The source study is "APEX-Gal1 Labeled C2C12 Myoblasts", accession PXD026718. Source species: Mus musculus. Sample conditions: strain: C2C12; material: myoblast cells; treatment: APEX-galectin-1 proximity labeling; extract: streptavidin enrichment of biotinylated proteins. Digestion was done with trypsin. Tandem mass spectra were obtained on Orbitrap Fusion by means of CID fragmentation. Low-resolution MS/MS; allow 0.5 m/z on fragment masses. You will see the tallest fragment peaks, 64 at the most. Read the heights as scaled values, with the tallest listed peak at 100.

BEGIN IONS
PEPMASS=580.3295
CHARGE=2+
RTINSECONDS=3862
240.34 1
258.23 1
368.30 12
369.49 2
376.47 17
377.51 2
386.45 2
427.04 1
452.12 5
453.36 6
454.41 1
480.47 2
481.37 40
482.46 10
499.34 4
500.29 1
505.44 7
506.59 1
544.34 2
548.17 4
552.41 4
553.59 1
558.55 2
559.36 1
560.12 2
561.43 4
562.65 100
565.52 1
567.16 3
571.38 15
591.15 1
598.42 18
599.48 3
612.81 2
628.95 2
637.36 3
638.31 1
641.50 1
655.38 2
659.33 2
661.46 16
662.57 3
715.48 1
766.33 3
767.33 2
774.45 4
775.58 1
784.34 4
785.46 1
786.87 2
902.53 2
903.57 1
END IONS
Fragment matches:
| m/z | ion |
|---|---|
| 376.47 | y1+ +K(tmt) |
| 505.44 | y2+ +E |
| 562.65 | y3+ +G |
| 661.46 | y4+ +V |
| 774.45 | y5+ +L |
| 902.53 | y6+ +Q |
| 452.12 | y6++ |
| 499.34 | b4+ |
| 598.42 | b5+ +V |
| 655.38 | b6+ +G |
| 784.34 | b7+ +E |
| 544.34 | y3-H2O+ |
| 368.30 | b3-H2O+ |
| 481.37 | b4-H2O+ |
| 637.36 | b6-H2O+ |
| 766.33 | b7-H2O+ |
| 571.38 | prec-H2O++ |
| 369.49 | b3-H2O+ M+1 |
| 377.51 | y1+ M+1 |
| 482.46 | b4-H2O+ M+1 |
| 500.29 | b4+ M+1 |
| 506.59 | y2+ M+1 |
| 599.48 | b5+ M+1 |
| 662.57 | y4+ M+1 |
| 767.33 | b7-H2O+ M+1 |
| 775.58 | y5+ M+1 |
| 785.46 | b7+ M+1 |
| 903.57 | y6+ M+1 |
What it could be:
- EQQLVGEK(tmt) 99%
Theoretical neutral mass: 1158.6447 Da | Precursor mass error: -0.3 ppm | Matched intensity: 85% | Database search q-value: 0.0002 | Residues the ladder does not order: E1-Q2